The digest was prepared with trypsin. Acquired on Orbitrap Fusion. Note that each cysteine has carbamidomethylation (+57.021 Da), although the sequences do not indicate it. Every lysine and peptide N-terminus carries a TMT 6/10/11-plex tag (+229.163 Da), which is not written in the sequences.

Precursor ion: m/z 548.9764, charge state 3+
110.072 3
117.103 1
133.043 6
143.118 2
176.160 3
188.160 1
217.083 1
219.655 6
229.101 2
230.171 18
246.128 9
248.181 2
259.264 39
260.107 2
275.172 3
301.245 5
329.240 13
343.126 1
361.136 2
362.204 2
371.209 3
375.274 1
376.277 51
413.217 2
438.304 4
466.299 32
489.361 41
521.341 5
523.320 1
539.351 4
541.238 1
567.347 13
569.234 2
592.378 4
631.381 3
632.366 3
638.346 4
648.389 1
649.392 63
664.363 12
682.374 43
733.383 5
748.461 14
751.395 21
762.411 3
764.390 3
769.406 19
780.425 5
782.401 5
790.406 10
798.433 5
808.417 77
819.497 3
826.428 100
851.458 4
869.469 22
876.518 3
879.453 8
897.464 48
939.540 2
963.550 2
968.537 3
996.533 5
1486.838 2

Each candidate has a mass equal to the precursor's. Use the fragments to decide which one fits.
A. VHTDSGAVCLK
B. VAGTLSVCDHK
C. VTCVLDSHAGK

Choose A, VHTDSGAVCLK.

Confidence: 99%
Fragment assignments: imm. H = 110.072, imm. C(cam) = 133.043, int TD = 217.083, intact tag = 230.171, int VC = 260.107, b3-H2O(2+) = 275.172, a1 = 301.245, b1 = 329.240, int TDSG = 361.136, y1 = 376.277, a2 = 438.304, b2 = 466.299, y2 = 489.361, a3 = 539.351, b3 = 567.347, y3-H2O = 631.381, y3-NH3 = 632.366, y3 = 649.392, b4-H2O = 664.363, b4 = 682.374, y4 = 748.461, b5-H2O = 751.395, b5 = 769.406, a6 = 798.433, b6-H2O = 808.417, y5 = 819.497, b6 = 826.428, a7 = 869.469, y6 = 876.518, b7-H2O = 879.453, b7 = 897.464, y7 = 963.550, a8 = 968.537, b8 = 996.533